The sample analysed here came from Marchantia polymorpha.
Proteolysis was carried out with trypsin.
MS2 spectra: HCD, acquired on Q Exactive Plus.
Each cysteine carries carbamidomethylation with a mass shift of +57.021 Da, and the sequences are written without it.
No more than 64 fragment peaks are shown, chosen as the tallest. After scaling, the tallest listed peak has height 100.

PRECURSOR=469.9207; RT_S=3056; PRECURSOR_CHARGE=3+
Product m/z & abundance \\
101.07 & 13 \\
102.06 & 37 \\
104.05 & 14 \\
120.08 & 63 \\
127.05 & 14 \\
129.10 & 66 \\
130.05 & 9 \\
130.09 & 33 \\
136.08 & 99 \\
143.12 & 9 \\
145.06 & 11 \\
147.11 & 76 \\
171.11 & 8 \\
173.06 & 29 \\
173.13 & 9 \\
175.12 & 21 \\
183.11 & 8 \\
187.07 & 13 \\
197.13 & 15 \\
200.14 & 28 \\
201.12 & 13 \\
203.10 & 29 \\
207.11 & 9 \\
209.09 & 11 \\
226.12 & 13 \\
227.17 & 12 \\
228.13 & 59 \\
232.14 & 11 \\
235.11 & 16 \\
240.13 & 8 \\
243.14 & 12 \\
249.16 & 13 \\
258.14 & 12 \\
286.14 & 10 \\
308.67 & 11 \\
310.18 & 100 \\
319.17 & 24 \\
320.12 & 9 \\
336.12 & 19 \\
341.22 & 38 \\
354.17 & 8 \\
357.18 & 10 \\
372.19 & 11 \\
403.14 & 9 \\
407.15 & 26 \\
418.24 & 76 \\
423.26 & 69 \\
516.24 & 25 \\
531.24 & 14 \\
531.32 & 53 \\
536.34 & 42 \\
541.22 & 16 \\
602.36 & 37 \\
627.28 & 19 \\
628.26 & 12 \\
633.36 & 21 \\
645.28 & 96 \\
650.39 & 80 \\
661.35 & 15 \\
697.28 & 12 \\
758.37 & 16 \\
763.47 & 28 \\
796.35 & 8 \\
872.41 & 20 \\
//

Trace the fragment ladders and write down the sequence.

Charge 3+ and m/z 469.9207 put the neutral mass of the precursor at 1406.740 Da.

y ions read from the C-terminal end; the starting point is water plus a proton (19.018):
y1 147.11: +128.09 = K
y2 310.18: +163.07 = Y
y3 423.26: +113.08 = L/I
y4 536.34: +113.08 = L/I
y5 650.39: +114.05 = N
y6 763.47: +113.08 = L/I
From the last y ion to the intact peptide (MH+): 644.28 = residues left unassigned

From the N-terminus, the b series, with one proton (1.007) as its origin:
b2 243.14: +242.13 = maybe E + L/I, or K + N; order not shown
b3 372.19: +129.05 = E
b5 516.24: +144.05 = maybe G + S; order not shown
b6 645.28: +129.04 = E
b7 758.37: +113.09 = L/I
b8 872.41: +114.04 = N

Putting the steps together: (242.13 Da)E(144.05 Da)ELNLLYK. This is not a full sequence. Leu and Ile weigh the same, so both are written L.

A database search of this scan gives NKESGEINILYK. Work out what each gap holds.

NK accounts for the 242.13 gap (calc. 242.138).
SG accounts for the 144.05 gap (calc. 144.053).
Its calculated mass is 1406.741 Da, and the precursor gives 1406.740.

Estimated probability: 99%
Marked peaks: [(102.06, "immonium E"), (127.05, "SG-H2O internal"), (129.10, "y1-H2O"), (130.09, "y1-NH3"), (136.08, "immonium Y"), (145.06, "SG internal"), (147.11, "y1"), (187.07, "GE internal"), (200.14, "IN-CO internal"), (226.12, "b2-NH3"), (227.17, "IL internal"), (228.13, "IN internal"), (240.13, "KE-H2O internal"), (243.14, "b2"), (258.14, "KE internal"), (310.18, "y2"), (341.22, "INI internal"), (354.17, "b3-H2O"), (357.18, "EIN internal"), (372.19, "b3"), (403.14, "ESGE internal"), (423.26, "y3"), (516.24, "b5"), (536.34, "y4"), (627.28, "b6-H2O"), (628.26, "b6-NH3"), (633.36, "y5-NH3"), (645.28, "b6"), (650.39, "y5"), (758.37, "b7"), (763.47, "y6"), (872.41, "b8")]